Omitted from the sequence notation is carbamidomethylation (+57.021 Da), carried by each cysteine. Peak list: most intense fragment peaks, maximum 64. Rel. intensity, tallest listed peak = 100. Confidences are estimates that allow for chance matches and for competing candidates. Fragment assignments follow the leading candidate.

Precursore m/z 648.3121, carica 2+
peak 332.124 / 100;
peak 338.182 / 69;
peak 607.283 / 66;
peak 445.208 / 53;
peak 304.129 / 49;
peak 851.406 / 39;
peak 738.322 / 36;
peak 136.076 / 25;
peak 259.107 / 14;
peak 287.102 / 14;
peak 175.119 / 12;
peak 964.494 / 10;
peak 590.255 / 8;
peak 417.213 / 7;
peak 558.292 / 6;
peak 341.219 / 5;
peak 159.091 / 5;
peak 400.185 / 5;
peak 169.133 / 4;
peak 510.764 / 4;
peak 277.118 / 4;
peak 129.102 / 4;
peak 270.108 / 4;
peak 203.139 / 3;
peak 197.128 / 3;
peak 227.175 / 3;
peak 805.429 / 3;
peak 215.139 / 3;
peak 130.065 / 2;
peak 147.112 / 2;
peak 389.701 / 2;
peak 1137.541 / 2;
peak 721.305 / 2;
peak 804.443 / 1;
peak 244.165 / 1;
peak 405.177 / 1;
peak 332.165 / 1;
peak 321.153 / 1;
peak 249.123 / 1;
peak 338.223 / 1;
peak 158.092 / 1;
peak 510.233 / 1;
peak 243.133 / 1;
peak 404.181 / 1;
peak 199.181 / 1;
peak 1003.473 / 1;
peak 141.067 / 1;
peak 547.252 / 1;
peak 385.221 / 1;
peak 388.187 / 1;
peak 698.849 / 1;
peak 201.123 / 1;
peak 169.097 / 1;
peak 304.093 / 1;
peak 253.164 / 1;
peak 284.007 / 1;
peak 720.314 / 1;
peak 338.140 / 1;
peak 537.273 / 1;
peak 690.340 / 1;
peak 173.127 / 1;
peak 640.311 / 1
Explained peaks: 175.119 [y1] | 607.283 [y5] | 738.322 [y6] | 851.406 [y7] | 964.494 [y8] | 332.124 [b3] | 445.208 [b4] | 558.292 [b5] | 158.092 [y1-NH3] | 590.255 [y5-NH3] | 720.314 [y6-H2O] | 721.305 [y6-NH3] | 304.129 [a3] | 417.213 [a4] | 199.181 [internal-LL-CO] | 227.175 [internal-LL]
Assignment: Q(deam)MALLMQ(deam)MTAR
Probability: 90%
Modified residues: deamidation on Q1 and deamidation on Q7; Calculated monoisotopic mass: 1294.6084 Da; Matched intensity: 66%; Bond coverage: 5 of 10; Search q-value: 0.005

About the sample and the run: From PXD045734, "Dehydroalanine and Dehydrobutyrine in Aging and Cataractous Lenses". Origin (species): Homo sapiens. The sample: material: lens fiber cells; extract: urea-insoluble fraction; lens region: inner nucleus. The digestion used trypsin. The instrument in this experiment was Q Exactive; ions were fragmented by HCD.